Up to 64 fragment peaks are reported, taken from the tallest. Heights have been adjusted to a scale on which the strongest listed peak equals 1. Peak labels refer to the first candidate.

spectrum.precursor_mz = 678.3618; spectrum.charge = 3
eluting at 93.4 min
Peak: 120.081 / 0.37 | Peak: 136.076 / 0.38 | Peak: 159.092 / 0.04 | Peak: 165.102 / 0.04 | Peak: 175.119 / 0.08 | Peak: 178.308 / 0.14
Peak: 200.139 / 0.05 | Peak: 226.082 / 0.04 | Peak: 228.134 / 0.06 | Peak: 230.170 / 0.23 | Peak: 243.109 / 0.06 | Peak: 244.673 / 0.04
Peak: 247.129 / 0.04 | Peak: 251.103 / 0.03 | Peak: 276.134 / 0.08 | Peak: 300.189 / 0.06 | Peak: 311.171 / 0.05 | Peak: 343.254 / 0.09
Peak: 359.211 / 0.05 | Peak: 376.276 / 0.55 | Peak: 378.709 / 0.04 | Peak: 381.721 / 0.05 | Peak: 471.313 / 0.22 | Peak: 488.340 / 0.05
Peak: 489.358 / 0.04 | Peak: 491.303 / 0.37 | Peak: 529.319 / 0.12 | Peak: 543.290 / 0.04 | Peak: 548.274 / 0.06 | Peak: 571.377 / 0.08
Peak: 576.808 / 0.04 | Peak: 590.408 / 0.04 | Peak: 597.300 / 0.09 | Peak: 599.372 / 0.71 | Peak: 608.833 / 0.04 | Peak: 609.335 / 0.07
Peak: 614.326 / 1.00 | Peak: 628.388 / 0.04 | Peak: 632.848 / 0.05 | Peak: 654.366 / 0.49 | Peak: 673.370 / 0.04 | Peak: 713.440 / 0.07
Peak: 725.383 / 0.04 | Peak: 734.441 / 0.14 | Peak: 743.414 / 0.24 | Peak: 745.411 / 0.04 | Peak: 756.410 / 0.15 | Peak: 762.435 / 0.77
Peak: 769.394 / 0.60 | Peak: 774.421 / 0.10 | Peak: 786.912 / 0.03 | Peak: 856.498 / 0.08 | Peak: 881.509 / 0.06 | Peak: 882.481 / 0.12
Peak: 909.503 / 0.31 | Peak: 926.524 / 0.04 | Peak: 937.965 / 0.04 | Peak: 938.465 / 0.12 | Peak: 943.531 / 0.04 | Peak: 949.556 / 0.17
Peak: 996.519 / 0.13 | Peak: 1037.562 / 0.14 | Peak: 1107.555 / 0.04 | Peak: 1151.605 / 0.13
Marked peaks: y1 (376.276), y2 (491.303), y3 (654.366), y4 (769.394), y5 (882.481), y6 (996.519), b1 (343.254), b2 (471.313), b3 (599.372), b4 (762.435), b5 (909.503), b6 (1037.562), b7 (1151.605), y7-NH3 (1107.555), b4-NH3 (745.411), a3 (571.377), a4 (734.441), a5 (881.509), internal-NL-CO (200.139), internal-NL (228.134), internal-QN (243.109), internal-FQ (276.134), imm. F (120.081), imm. Y (136.076), intact tag (230.170)
Call: [TMT6plex]-LQQYFQNLDYDK[TMT6plex] (confident)
Theoretical neutral mass: 2032.0671 Da | Share of listed intensity explained: 64% | Precursor neutral mass: 2032.064 Da | Order not shown by the fragments: none

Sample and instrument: Biological source: Arabidopsis thaliana. Experimental condition: strain: Col-4; material: seedlings; genotype: wild type; medium: half-strength Murashige and Skoog, 1% sucrose, agar; fraction: 5. Proteins were subjected to digestion with trypsin. Measured on Orbitrap Fusion Lumos (HCD).